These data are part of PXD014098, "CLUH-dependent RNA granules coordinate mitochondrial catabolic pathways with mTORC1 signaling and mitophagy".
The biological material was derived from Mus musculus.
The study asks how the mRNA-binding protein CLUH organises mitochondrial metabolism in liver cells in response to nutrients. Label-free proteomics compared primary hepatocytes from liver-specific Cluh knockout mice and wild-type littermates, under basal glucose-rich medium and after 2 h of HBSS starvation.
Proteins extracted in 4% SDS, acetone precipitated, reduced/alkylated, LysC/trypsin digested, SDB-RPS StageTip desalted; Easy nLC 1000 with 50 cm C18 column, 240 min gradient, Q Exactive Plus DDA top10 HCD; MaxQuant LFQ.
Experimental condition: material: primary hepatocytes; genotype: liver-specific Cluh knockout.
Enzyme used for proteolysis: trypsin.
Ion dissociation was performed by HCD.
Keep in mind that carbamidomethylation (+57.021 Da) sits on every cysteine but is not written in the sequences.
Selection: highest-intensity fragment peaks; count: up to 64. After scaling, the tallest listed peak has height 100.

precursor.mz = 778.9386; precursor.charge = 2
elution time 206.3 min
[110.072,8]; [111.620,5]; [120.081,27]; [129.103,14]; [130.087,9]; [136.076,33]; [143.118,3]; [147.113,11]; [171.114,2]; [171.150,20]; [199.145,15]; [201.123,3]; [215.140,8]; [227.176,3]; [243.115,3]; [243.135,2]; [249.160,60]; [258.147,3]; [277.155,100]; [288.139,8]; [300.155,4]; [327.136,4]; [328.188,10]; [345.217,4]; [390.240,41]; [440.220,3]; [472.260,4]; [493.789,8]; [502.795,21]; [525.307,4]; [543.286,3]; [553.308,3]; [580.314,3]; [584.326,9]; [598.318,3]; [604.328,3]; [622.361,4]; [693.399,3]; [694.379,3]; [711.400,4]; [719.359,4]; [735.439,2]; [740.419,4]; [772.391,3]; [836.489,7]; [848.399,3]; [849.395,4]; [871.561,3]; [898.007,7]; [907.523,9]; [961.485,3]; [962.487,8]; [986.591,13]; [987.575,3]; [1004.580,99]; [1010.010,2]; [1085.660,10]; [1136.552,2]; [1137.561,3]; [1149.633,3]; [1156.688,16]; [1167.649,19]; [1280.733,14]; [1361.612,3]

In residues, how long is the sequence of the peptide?
Length: 13 residues.

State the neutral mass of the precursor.
The neutral mass is 1555.863 Da, from (m/z − 1.00728) × 2.

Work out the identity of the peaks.
y1+ +K	147.113
y5+	622.361
y6+ +L	735.439
y7+ +T	836.489
y8+ +A	907.523
y9+ +P	1004.580
y9++	502.795
y10+ +Y	1167.649
y10++	584.326
y11+ +L	1280.733
b2+ +YL	277.155
b3+ +L	390.240
b4+ +Y	553.308
y1-H2O+	129.103
y1-NH3+	130.087
y9-H2O++	493.789
y10-H2O+	1149.633
a2+	249.160
a4+	525.307
TL internal	215.140
LL internal	227.176
PATLNT internal	598.318
immonium F	120.081
immonium Y	136.076

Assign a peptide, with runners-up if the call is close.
{"YLLYPATLNTLFK": 0.99}

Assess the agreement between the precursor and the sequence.
The error is -1.5 ppm, given a calculated m/z of 778.9398.

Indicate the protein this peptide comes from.
24-hydroxycholesterol 7-alpha-hydroxylase (Cyp39a1, Q9JKJ9), residues 167 to 179.

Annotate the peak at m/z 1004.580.
At m/z 1004.580 the ion is y9+, which denotes the last 9 residues (PATLNTLFK), charge 1+.

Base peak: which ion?
You are looking at b2+ at m/z 277.155, which corresponds to the first 2 residues (YL), charge 1+.